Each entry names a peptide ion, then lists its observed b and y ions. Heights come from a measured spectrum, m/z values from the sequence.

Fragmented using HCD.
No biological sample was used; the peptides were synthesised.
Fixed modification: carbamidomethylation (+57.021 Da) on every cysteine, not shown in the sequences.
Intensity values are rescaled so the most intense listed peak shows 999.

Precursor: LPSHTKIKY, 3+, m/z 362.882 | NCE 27
182.08	73	y1
211.14	11	b2
310.18	97	y2
326.71	12	y5^2
395.23	165	y6^2
423.26	23	y3
435.24	27	b4
438.75	233	y7^2
487.28	999	y8^2
652.40	90	y5
664.38	78	b6
789.46	59	y6
876.49	57	y7

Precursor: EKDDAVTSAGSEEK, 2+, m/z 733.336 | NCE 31
147.11	120	y1
258.14	125	b2
276.16	123	y2
373.17	120	b3
405.20	24	y3
488.20	119	b4
492.23	36	y4
531.24	51	b11^2
549.25	221	y5
559.24	79	b5
620.29	165	y6
658.30	140	b6
660.28	24	b13^2
668.82	195	y13^2
707.32	369	y7
759.35	55	b7
808.37	999	y8
846.38	25	b8
907.44	415	y9
917.42	32	b9
978.47	243	y10
1093.50	215	y11
1190.52	79	b12
1208.53	594	y12
1319.56	27	b13

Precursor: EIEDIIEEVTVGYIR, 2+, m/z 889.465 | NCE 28
175.12	78	y1
243.13	176	b2
288.20	107	y2
372.18	90	b3
451.27	167	y3
487.20	602	b4
508.29	577	y4
600.29	492	b5
607.36	207	y5
708.40	532	y6
713.37	139	b6
768.40	3	y13^2
807.47	340	y7
842.41	80	b7
936.51	421	y8
971.46	76	b8
1065.56	971	y9
1070.53	54	b9
1171.57	22	b10
1178.64	999	y10
1291.73	124	y11
1327.66	5	b12
1406.75	150	y12
1535.80	83	y13

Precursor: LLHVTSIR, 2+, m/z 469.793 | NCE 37
175.12	307	y1
227.18	13	b2
288.20	16	y2
356.71	503	y6^2
364.23	181	b3
375.24	71	y3
413.25	13	y7^2
476.28	838	y4
575.35	999	y5
712.41	425	y6
825.49	20	y7

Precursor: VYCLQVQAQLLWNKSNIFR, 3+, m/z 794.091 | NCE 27
175.12	126	y1
263.14	227	b2
423.17	383	b3
532.79	69	y8^2
636.35	74	y5
645.87	90	y10^2
664.31	78	b5
745.42	130	y12^2
809.45	436	y13^2
858.98	612	y14^2
878.48	144	y7
923.01	732	y15^2
979.55	823	y16^2
1059.57	999	y17^2
1064.56	292	y8
1141.10	126	y18^2
1177.65	119	y9
1290.73	125	y10

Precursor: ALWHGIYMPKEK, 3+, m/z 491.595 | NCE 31
147.11	157	y1
185.13	121	b2
251.16	183	y4^2
276.16	152	y2
283.15	9	b5^2
316.68	27	y5^2
339.69	8	b6^2
398.21	42	y6^2
404.25	84	y3
421.22	15	b7^2
501.30	999	y4
508.27	40	b4
551.79	489	y9^2
565.29	109	b5
632.34	153	y5
644.83	278	y10^2
663.84	14	b11^2
678.37	226	b6
701.37	73	y11^2
795.41	135	y6
841.44	235	b7
908.49	28	y7
965.51	216	y8
972.48	26	b8
1102.57	21	y9

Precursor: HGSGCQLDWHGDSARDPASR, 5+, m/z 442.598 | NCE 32
175.12	195	y1
195.09	316	b2
250.09	88	b5^2
262.15	22	y2
282.12	157	b3
333.19	38	y3
339.14	405	b4
390.19	702	y11^3
430.24	999	y4
452.21	463	y12^3
487.74	53	y9^2
490.56	544	y13^3
499.17	194	b5
516.25	882	y10^2
528.25	272	y14^3
545.27	49	y5
584.78	707	y11^2
627.23	163	b6
677.82	153	y12^2
735.33	157	y13^2

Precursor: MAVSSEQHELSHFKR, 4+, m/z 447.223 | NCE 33
175.12	253	y1
203.08	276	b2
225.64	9	y3^2
294.17	71	y4^2
302.15	63	b3
303.21	87	y2
337.69	40	y5^2
351.86	21	y8^3
394.23	33	y6^2
437.56	13	y10^3
450.28	198	y3
458.75	52	y7^2
466.57	98	y11^3
495.58	195	y12^3
527.28	364	y8^2
528.60	28	y13^3
552.28	6	y14^3
587.34	136	y4
591.31	79	y9^2
655.83	117	y10^2
674.37	212	y5
699.35	291	y11^2
742.87	999	y12^2
787.46	215	y6
792.40	40	y13^2
916.50	214	y7
1053.56	134	y8
1181.62	15	y9

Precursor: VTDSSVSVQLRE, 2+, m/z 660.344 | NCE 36
148.06	20	y1
201.12	269	b2
304.16	113	y2
316.15	73	b3
403.18	31	b4
417.25	122	y3
490.21	29	b5
545.30	244	y4
644.37	216	y5
676.31	4	b7
731.40	999	y6
830.47	417	y7
917.51	360	y8
1004.54	456	y9
1119.56	565	y10
1220.61	160	y11

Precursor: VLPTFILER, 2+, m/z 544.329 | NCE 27
175.12	185	y1
213.16	122	b2
417.25	62	y3
438.25	999	y7^2
530.33	70	y4
677.40	154	y5
778.45	100	y6
875.50	527	y7

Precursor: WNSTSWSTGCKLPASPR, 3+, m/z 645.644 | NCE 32
175.12	173	y1
264.15	67	y5^2
272.17	83	y2
301.13	90	b2
359.20	60	y3
388.16	24	b3
430.24	45	y4
493.27	29	y9^2
527.29	999	y5
543.79	58	y10^2
587.31	156	y11^2
640.38	206	y6
680.35	108	y12^2
723.86	182	y13^2
768.47	77	y7
774.39	128	y14^2
817.90	239	y15^2
832.38	28	b15^2
874.92	108	y16^2
928.50	39	y8
985.52	116	y9
1086.57	83	y10
1173.60	112	y11
1446.72	18	y13